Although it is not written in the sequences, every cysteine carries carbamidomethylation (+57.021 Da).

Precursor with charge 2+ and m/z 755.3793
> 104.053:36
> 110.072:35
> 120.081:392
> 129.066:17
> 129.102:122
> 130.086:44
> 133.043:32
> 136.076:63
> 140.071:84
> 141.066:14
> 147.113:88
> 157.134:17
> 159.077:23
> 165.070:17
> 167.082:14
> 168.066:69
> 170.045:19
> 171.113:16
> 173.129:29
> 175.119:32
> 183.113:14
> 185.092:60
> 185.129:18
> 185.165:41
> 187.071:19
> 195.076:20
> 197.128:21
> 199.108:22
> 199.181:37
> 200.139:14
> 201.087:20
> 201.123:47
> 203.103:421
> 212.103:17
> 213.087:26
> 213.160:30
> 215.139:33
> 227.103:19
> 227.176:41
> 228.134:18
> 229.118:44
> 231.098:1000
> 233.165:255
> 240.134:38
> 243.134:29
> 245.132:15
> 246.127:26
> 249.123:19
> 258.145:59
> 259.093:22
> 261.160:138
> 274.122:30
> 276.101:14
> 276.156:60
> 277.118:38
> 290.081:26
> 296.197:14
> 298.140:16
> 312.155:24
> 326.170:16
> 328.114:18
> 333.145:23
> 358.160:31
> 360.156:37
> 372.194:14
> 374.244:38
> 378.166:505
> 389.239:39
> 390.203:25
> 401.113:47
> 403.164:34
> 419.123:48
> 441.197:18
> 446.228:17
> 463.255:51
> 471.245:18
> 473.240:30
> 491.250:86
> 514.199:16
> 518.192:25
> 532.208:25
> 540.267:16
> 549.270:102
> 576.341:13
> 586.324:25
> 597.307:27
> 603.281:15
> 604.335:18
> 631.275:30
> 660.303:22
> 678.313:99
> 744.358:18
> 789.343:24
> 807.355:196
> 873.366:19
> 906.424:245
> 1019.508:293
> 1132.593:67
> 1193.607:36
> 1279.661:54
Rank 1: TEFILVEECIEK
Probability: 0.99
PTMs: only the fixed ones | Molecular formula: C67H108N14O23S | Theoretical neutral mass: 1508.7432 Da | Mass error: +0.5 ppm | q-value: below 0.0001 | Protein: Phage shock protein A (pspA, B6ERA4) | Protein positions: 106-117
Peaks accounted for: 231.098: b2; 378.166: b3; 203.103: a2; 120.081: imm(F); 1019.508: y8; 233.165: int. FI-CO; 906.424: y7; 807.355: y6; 261.160: int. FI; 129.102: y1-H2O; 549.270: y4; 678.313: y5; 147.113: y1; 491.250: b4; 1132.593: y9; 276.156: y2; 258.145: y2-H2O; 1279.661: y10; 463.255: a4; 419.123: int. EEC; 401.113: int. EEC-H2O; 201.123: int. VE-CO; 130.086: y1-NH3; 229.118: int. VE; 227.176: int. IL; 185.165: int. LV-CO; 389.239: y3; 374.244: int. FIL; 277.118: int. EF; 360.156: b3-H2O; 199.181: int. IL-CO; 403.164: int. ECI; 215.139: int. IE-CO; 133.043: imm(C(cam)); 358.160: int. VEE; 213.160: int. LV; 274.122: int. CI; 473.240: b4-H2O; 243.134: int. IE; 290.081: int. EC; 246.127: int. CI-CO; 213.087: b2-H2O; 518.192: int. VEEC; 586.324: b5-H2O; 390.203: int. EFI; 532.208: int. EECI; 789.343: y6-H2O; 259.093: int. EE; 660.303: y5-H2O; 249.123: int. EF-CO; 604.335: b5; 471.245: int. LVEE; 372.194: int. EFI-H2O; 576.341: a5

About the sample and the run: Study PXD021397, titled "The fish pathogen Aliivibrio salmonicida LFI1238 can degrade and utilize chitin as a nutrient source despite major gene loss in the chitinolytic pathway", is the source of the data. Sample from Aliivibrio salmonicida LFI1238. Conditions of this sample: strain: LFI1238; medium: minimal medium with 1% beta-chitin as sole carbon source; time: mid-exponential phase. The peptides result from digestion with trypsin. For these measurements the instrument was Q Exactive and fragmentation was done by HCD.